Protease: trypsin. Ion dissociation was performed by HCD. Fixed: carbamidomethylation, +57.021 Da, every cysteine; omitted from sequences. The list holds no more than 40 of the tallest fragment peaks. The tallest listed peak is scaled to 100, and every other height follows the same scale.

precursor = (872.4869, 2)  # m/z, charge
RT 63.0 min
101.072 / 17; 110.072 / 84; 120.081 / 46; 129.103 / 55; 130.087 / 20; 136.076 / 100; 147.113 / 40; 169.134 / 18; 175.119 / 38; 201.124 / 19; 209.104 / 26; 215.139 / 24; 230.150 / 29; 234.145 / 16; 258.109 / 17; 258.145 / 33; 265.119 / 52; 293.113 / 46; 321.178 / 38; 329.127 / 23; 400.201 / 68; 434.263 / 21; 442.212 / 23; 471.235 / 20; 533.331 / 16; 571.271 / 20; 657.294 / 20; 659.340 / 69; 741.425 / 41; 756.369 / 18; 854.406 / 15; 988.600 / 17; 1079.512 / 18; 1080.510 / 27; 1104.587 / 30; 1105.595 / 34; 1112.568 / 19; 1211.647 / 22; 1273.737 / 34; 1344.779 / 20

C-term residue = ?
Lysine, written K.

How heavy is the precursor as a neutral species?
1742.959 Da [(m/z − 1.00728) × 2].

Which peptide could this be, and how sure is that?
VYHAGEVLSGVVVISSK
Conf.: 99%

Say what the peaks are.
136.076 Imm-Y | 110.072 Imm-H | 400.201 b3 | 129.103 y1-H2O | 741.425 y15++ | 147.113 y1 | 321.178 y3 | 1273.737 y13 | 258.145 int(LSG) | 209.104 int(HA) | 1211.647 b12 | 434.263 y4 | 657.294 b6 | 130.087 y1-NH3 | 1344.779 y14 | 471.235 b4 | 1112.568 b11 | 201.124 int(LS) | 756.369 b7 | 988.600 y10 | 258.109 int(AGE) | 234.145 y2 | 533.331 y5

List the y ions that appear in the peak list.
y1, y2, y3, y4, y5, y10, y13, y14 and y15.